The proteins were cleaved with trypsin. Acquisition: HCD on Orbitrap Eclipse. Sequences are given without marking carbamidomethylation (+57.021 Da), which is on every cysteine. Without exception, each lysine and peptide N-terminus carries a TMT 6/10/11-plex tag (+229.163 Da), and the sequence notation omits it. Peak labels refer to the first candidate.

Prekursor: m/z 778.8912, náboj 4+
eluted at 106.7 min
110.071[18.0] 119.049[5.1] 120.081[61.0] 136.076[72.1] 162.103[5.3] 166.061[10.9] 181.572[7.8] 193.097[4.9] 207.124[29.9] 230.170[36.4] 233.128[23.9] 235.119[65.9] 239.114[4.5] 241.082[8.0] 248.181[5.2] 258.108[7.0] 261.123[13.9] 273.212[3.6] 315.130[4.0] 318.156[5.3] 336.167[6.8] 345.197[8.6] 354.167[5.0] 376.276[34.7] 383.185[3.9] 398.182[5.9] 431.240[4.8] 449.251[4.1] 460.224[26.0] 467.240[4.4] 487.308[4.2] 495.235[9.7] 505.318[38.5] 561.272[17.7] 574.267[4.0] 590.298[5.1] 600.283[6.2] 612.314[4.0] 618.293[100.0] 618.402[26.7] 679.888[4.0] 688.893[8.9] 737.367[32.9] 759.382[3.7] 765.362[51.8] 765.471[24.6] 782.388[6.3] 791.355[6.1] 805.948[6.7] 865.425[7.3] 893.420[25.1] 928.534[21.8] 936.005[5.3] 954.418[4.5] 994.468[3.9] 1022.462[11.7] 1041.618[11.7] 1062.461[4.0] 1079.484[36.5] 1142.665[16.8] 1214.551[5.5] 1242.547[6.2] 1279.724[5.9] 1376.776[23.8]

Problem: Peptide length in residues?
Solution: 22 amino acid residues.

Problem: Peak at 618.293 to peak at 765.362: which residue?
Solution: Gap: 147.069 | Match: phenylalanine (F) | Residue mass: 147.068

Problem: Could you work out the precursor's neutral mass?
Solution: In daltons, 3111.536, from (m/z − 1.00728) × 4.

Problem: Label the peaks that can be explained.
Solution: 376.28 [y1 +K]; 505.32 [y2 +E]; 618.40 [y3 +L]; 765.47 [y4 +F]; 928.53 [y5 +Y]; 1041.62 [y6 +L]; 1142.67 [y7 +T]; 1279.72 [y8 +H]; 1376.78 [y9 +P]; 688.89 [y9(2+)]; 805.95 [y11(2+) +PH]; 936.01 [y13(2+) +PY]; 345.20 [b1 +D]; 460.22 [b2 +D]; 561.27 [b3 +T]; 618.29 [b4 +G]; 765.36 [b5 +F]; 893.42 [b6 +Q]; 1022.46 [b7 +E]; 1079.48 [b8 +G]; 1242.55 [b9 +Y]; 487.31 [y2-18]; 679.89 [y9-18(2+)]; 600.28 [b4-18]; 1062.46 [b8-17]; 590.30 [a4]; 737.37 [a5]; 865.43 [a6]; 994.47 [a7]; 1214.55 [a9]; 207.12 [PH-28 internal]; 233.13 [YP-28 internal]; 235.12 [PH internal]; 239.11 [HT internal]; 258.11 [QE internal]; 261.12 [YP internal]; 315.13 [QEG internal]; 318.16 [PHT-18 internal]; 336.17 [PHT internal]; 398.18 [YPH internal]; 449.25 [PHTL internal]; 495.24 [PYPH internal]; 612.31 [PHTLY internal]; 759.38 [PHTLYF internal]; 110.07 [Imm-H]; 120.08 [Imm-F]; 136.08 [Imm-Y]; 230.17 [tag ion]

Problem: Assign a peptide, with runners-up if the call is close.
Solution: DDTGFQEGYPYPHPHTLYFLEK
Chance of being right: 0.99

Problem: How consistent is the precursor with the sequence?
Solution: -0.9 ppm, based on a calculated m/z of 778.8919.

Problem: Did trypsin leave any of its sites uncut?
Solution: No missed cleavages.

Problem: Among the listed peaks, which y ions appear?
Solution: y1, y2, y3, y4, y5, y6, y7, y8, y9, y11 and y13.